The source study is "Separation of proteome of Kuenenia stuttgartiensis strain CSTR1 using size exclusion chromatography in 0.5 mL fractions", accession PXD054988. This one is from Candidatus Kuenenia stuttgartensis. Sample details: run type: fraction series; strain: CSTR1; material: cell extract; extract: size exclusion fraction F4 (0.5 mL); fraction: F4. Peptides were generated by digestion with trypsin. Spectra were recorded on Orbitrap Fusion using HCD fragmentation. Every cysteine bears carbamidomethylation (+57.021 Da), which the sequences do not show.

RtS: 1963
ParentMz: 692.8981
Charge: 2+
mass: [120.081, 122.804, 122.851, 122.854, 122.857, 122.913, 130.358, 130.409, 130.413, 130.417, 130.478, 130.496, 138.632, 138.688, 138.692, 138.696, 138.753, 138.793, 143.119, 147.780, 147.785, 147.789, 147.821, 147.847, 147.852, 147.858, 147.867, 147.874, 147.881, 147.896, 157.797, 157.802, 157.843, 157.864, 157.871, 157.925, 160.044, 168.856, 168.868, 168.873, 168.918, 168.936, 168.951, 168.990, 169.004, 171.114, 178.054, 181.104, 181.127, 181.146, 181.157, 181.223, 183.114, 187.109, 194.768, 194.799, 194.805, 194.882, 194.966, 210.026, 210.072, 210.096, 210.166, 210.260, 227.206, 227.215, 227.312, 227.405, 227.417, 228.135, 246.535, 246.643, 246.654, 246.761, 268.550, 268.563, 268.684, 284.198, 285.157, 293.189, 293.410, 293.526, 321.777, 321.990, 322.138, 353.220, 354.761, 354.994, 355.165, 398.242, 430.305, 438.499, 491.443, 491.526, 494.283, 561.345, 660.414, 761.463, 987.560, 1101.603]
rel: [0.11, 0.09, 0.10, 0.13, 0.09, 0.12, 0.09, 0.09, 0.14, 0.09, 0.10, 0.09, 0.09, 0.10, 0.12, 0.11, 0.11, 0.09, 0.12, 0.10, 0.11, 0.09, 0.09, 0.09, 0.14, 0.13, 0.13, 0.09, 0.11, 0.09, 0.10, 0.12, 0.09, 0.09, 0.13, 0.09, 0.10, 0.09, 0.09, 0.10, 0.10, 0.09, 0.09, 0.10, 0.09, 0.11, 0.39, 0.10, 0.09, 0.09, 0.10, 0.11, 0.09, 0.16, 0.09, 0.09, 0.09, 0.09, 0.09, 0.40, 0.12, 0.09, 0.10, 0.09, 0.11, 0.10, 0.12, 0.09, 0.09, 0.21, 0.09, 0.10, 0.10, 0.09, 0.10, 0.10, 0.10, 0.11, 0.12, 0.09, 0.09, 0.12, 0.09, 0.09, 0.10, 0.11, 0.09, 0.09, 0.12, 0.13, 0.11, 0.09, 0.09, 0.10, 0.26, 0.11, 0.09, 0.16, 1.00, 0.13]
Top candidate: LGLNPETVMGLIK (0.99)
Calculated mass: 1383.7796 Da | Explained intensity: 20% | Source protein: Pyruvate, phosphate dikinase (ppsA, Q1Q177) | Observed mass: 1383.782 Da | Cleavage: one end was not made by the enzyme
Ion assignments: 143.119 -> a2 | 171.114 -> b2 | 284.198 -> b3 | 398.242 -> b4 | 430.305 -> y4 | 494.283 -> y9^2+ | 561.345 -> y5 | 660.414 -> y6 | 761.463 -> y7 | 987.560 -> y9 | 1101.603 -> y10